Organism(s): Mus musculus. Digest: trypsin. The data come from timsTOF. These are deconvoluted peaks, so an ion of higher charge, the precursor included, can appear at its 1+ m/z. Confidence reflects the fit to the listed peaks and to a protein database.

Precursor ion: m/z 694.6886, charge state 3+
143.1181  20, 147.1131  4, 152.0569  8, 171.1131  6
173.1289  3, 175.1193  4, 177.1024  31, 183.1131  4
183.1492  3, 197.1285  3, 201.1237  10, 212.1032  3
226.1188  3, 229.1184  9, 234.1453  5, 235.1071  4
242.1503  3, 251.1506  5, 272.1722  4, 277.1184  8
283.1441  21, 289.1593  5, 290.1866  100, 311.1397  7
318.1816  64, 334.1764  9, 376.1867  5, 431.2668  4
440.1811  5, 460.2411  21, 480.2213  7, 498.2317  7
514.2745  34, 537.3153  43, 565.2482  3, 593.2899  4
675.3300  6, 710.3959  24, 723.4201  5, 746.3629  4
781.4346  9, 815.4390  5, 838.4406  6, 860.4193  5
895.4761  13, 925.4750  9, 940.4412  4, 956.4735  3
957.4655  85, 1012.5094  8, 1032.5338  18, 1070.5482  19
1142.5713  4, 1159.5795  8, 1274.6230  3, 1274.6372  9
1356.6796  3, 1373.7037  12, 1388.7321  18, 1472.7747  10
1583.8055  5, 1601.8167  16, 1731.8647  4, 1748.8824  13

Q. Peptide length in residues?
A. Its length is 19 residues.

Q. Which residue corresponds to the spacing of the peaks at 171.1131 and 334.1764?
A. The difference is 163.0633, which corresponds to tyrosine (Y), residue mass 163.0633.

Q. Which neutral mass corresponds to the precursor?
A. With 1.00728 as the proton mass, (m/z − 1.00728) × 3 = 2081.044 Da.

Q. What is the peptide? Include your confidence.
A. GIYFEVVNQHNAPVPQGGR (confidence 0.99)

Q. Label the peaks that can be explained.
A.
y1	175.1193
y3	289.1593
y5	514.2745
y7	710.3959
y8	781.4346
y9	895.4761
y10	1032.5338
y12	1274.6372
y13	1373.7037
y14	1472.7747
y15	1601.8167
y16	1748.8824
y17++	956.4735
b2	171.1131
b3	334.1764
y13-NH3	1356.6796
y15-H2O	1583.8055
y16-NH3	1731.8647
a2	143.1181
FEV internal	376.1867
YFE internal	440.1811

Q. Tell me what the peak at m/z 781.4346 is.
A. Peak at m/z 781.4346, assigned y8: the last 8 residues (APVPQGGR), charge 1+.

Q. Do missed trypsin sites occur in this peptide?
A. Count: 0.

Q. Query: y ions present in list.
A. y1, y3, y5, y7, y8, y9, y10, y12, y13, y14, y15, y16 and y17.

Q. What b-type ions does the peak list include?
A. b2 and b3.